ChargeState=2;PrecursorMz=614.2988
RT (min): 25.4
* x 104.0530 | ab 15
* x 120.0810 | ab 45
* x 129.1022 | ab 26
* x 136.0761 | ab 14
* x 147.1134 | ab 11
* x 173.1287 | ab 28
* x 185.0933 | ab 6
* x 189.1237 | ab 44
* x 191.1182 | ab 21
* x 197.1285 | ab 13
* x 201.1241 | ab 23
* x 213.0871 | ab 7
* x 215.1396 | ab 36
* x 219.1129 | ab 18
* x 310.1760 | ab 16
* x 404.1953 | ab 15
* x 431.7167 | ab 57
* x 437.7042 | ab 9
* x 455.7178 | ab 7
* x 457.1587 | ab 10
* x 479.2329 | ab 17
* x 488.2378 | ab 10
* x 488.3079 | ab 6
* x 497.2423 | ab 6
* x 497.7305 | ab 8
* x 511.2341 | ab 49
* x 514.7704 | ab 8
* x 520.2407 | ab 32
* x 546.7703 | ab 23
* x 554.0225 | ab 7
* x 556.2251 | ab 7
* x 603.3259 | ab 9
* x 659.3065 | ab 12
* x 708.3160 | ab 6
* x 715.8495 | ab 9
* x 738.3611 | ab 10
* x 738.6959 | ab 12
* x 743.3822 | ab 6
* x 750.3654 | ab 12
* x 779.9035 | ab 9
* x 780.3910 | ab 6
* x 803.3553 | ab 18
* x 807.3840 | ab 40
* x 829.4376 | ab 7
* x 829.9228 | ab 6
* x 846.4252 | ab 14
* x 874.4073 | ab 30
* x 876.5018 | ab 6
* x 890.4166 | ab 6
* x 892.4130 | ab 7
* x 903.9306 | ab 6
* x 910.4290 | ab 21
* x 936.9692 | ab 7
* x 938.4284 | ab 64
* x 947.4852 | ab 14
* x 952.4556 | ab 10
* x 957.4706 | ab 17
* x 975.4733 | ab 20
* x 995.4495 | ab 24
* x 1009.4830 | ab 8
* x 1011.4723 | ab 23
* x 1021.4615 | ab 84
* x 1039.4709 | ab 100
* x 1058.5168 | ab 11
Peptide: FAIRDM[Oxidation]GMTVA
Posterior probability: 0.99
Lower-ranked matches: nothing close
Modifications: oxidation on M6 | Calculated mass: 1226.5788 Da | Mass error: +3.5 ppm | Share of listed intensity explained: 55% | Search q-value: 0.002 | Protein: Elongation factor 1-alpha (tuf, Q6LXI1) | Residues: 406-416 | Organism: Methanococcus maripaludis | Termini: one end was not made by the enzyme
Ions assigned:
- 1039.4709: b9
- 1021.4615: b9-H2O
- 938.4284: b8
- 511.2341: b9-H2O++
- 120.0810: imm F
- 189.1237: y2
- 807.3840: b7
- 520.2407: b9++
- 173.1287: int(TV-CO)
- 201.1241: int(TV)
- 1011.4723: a9
- 910.4290: a8
- 191.1182: a2
- 975.4733: b9-CH4SO
- 219.1129: b2
- 404.1953: b7++
- 104.0530: imm M
- 750.3654: b6
- 603.3259: b5
- 1009.4830: y9
- 743.3822: b7-CH4SO

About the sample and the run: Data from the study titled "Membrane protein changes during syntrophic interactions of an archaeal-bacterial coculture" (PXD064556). Organisms in this study: Nitratidesulfovibrio vulgaris str. Hildenborough and Methanococcus maripaludis S2. The sample: treatment: monoculture; material: whole cells; medium: CCMA medium, anaerobic, 37 °C; time: stationary phase. Proteolytic enzyme: trypsin. Precursors were fragmented using HCD; instrument: Orbitrap Exploris 480.